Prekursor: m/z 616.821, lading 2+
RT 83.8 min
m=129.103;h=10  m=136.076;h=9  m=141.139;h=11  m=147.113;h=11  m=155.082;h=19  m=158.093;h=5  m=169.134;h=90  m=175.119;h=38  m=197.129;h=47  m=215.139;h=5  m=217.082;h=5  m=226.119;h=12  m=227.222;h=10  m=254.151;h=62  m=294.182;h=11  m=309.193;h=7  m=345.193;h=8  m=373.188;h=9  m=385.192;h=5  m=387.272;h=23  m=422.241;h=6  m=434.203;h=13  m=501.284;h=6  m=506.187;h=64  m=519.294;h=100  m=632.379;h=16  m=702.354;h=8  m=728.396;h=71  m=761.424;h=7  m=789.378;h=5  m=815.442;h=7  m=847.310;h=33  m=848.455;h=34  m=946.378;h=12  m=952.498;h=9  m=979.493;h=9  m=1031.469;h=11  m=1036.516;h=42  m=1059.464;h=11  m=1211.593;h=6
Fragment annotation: 147.113: y(1) +K; 294.182: y(2) +F; 422.241: y(4) +GA; 519.294: y(5) +P; 632.379: y(6) +L; 761.424: y(7) +E; 848.455: y(8) +S; 979.493: y(9) +M; 1036.516: y(10) +G; 197.129: b(2) +[+26.0157]-VA; 254.151: b(3) +G; 385.192: b(4) +M; 129.103: y(1)-H2O; 169.134: a(2); 155.082: int(PG); 217.082: int(SE); 226.119: int(PGA); 373.188: int(PGAF)
Top candidate: [+26.0157]-VAGMSELPGAFK, probability 85%
Mods: an acetaldehyde adduct on the N-terminus
Bonds covered: 9 of 11
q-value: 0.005
Species: Danio rerio
Residues whose order the peaks leave open: V1-A2, G9-A10

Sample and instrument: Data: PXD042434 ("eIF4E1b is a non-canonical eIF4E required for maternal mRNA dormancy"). The origin of the sample is Danio rerio. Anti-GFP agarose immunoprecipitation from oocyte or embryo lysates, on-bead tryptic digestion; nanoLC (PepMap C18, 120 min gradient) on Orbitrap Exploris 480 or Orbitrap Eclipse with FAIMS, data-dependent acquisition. For digestion, trypsin was used. Fragmentation was carried out by HCD.